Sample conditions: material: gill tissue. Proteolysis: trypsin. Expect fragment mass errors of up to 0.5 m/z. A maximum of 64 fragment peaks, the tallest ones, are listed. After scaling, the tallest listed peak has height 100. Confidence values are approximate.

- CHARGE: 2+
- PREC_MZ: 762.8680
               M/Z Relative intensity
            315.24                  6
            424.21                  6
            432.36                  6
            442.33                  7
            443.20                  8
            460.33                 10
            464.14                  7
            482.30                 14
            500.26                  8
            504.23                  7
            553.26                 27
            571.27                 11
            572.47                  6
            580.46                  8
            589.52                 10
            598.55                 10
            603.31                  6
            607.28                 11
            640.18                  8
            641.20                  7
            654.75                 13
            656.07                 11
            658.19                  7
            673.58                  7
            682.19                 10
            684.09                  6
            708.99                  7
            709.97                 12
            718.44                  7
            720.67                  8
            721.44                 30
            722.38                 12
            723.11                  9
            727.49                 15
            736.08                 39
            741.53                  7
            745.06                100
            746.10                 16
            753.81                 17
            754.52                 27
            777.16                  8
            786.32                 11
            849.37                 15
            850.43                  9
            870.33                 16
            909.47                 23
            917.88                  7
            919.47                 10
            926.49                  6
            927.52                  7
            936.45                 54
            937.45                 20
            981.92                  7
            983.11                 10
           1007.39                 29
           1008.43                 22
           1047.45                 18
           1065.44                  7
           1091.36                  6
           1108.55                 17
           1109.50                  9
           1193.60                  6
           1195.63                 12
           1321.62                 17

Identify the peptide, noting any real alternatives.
{"ESLSTASQNFQQGK": 0.99}

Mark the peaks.
y4 (460.33), y5 (607.28), y6 (721.44), y7 (849.37), y8 (936.45), y9 (1007.39), y9(2+) (504.23), y10 (1108.55), y11 (1195.63), y11(2+) (598.55), y12(2+) (654.75), b10 (1065.44), b11 (1193.60), b12 (1321.62), y3-NH3 (315.24), y4-H2O (442.33), y4-NH3 (443.20), y8-NH3 (919.47), b5-H2O (500.26), b6-H2O (571.27), b7-H2O (658.19), b8-H2O (786.32), b10-H2O (1047.45), precursor-H2O(2+) (753.81), y6 M+1 (722.38), y7 M+1 (850.43), y8 M+1 (937.45), y9 M+1 (1008.43), y10 M+1 (1109.50)

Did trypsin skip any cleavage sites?
Missed sites: 0.

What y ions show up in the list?
y4, y5, y6, y7, y8, y9, y10, y11 and y12.

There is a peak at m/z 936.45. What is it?
It is y8 at m/z 936.45: the last 8 residues (SQNFQQGK), charge 1+.

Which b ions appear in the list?
b10, b11 and b12.